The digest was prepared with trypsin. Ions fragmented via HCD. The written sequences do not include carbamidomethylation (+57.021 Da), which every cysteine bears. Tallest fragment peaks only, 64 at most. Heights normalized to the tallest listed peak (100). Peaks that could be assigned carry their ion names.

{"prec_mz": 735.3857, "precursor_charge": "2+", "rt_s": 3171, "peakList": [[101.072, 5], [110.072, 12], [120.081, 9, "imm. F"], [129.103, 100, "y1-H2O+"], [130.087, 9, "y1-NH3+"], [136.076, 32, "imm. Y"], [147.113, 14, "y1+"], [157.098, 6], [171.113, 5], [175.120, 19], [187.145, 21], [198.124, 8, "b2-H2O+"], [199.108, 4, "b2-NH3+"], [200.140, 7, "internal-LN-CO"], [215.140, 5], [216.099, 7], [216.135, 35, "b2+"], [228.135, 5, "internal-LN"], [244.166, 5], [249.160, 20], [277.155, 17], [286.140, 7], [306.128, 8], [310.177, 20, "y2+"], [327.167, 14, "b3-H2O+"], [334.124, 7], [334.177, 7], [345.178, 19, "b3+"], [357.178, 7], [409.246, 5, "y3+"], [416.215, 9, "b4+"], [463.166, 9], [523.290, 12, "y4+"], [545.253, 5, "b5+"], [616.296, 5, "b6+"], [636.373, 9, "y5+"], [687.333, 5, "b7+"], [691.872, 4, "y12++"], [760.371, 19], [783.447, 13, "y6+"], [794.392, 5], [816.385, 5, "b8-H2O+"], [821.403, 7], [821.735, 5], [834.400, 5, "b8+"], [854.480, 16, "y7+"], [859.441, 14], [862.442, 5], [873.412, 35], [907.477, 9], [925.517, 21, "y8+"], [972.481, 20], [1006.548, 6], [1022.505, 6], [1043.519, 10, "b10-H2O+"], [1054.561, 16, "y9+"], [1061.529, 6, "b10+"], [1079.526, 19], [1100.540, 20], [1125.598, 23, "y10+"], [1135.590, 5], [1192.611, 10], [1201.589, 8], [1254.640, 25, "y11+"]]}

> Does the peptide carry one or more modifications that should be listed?
No, none.

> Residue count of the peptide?
It has 13 residues.

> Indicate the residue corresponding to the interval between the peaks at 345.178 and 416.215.
Measured gap 71.037 versus residue mass 71.037: a match to alanine (A).

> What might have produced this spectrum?
1. SKEAEAAFLNVYK, confident, 99%
Further peaks fit a co-eluting peptide: GVNTGAVGSYIYDR, charge 2, m/z 736.36; its peaks: 157.098 is b2+; 175.120 is y1+; 873.412 is y7+; 972.481 is y8+; 1100.540 is y10+; 1201.589 is y11+